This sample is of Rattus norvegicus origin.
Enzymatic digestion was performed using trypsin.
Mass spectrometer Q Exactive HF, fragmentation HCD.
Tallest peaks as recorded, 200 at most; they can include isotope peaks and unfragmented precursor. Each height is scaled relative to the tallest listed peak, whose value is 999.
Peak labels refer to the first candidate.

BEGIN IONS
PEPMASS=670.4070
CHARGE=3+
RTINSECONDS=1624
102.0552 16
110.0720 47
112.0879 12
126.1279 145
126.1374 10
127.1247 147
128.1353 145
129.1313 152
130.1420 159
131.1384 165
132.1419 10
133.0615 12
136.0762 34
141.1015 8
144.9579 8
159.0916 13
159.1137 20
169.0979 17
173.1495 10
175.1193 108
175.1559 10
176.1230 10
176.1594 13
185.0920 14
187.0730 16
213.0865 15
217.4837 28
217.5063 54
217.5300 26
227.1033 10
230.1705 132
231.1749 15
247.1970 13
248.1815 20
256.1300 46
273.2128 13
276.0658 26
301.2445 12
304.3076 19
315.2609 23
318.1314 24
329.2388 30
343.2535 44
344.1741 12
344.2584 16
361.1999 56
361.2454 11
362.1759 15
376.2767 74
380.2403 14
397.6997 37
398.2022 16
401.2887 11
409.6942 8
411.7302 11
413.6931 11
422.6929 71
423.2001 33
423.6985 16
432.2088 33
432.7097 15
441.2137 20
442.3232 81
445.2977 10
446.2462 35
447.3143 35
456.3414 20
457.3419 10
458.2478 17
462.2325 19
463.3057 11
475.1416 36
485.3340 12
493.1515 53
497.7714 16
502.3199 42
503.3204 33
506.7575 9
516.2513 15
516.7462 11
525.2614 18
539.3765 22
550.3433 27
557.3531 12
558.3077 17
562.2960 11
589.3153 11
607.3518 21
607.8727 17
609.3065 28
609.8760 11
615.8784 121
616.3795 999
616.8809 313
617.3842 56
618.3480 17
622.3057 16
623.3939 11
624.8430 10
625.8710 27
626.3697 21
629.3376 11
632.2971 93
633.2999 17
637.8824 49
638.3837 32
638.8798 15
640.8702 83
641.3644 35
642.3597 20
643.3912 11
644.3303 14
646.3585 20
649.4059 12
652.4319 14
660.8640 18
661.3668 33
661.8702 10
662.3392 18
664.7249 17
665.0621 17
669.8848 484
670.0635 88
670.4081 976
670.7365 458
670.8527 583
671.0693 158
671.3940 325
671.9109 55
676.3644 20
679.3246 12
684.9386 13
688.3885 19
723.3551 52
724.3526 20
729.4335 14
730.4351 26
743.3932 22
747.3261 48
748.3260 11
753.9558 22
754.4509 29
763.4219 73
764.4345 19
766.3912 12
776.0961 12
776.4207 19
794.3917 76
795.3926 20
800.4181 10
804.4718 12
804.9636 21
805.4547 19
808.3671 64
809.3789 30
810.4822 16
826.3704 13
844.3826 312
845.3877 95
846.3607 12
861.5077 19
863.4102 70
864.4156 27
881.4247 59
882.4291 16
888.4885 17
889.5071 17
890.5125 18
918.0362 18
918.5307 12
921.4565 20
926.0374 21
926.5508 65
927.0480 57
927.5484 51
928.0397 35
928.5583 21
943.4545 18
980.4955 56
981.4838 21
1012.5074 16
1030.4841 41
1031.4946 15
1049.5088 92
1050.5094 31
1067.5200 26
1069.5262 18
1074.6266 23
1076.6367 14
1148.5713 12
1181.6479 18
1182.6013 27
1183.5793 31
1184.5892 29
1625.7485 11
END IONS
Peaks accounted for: 175.1193 [y1 +R]; 401.2887 [y3 +II]; 764.4345 [y6 +YAE]; 625.8710 [y8²⁺ +K(+229.16)E]; 380.2403 [b3²⁺ +(+229.16)-GK(+229.16)D]; 623.3939 [b5²⁺ +K(+229.16)E]; 804.9636 [b8²⁺ +YAE]; 861.5077 [b9²⁺ +I]; 664.7249 [parent-NH3³⁺]; 670.4081 [parent³⁺]; 102.0552 [Imm-E]; 112.0879 [Imm-R-NH3]; 136.0762 [Imm-Y]; 230.1705 [cleaved tag]; 126.1279 [reporter]; 127.1247 [reporter]; 128.1353 [reporter]; 129.1313 [reporter]; 130.1420 [reporter]; 131.1384 [reporter]; 132.1419 [reporter isotope]; 176.1230 [y1 isotope]; 231.1749 [cleaved tag isotope]; 626.3697 [y8²⁺ isotope]; 665.0621 [parent-NH3³⁺ isotope]; 670.7365 [parent³⁺ isotope]; 671.0693 [parent³⁺ 2nd isotope]
Rank 1: (+229.16)-GK(+229.16)DK(+229.16)EYAEIIR
ID confidence: fairly confident, 90%
PTMs: a TMT 6/10/11-plex tag on the N-terminus, a TMT 6/10/11-plex tag on K2 and a TMT 6/10/11-plex tag on K4
Molecular formula: C82[13C]12H156N19[15N]3O25
Monoisotopic mass: 2008.1926 Da
Precursor mass error: +3.3 ppm
Bonds covered: 5 of 10
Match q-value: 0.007
Protein: E2 ubiquitin-conjugating enzyme (Ube2r2, B2RZ96)
Residues: 156-166
Taxon: Rattus norvegicus
Neutral mass: 2008.199 Da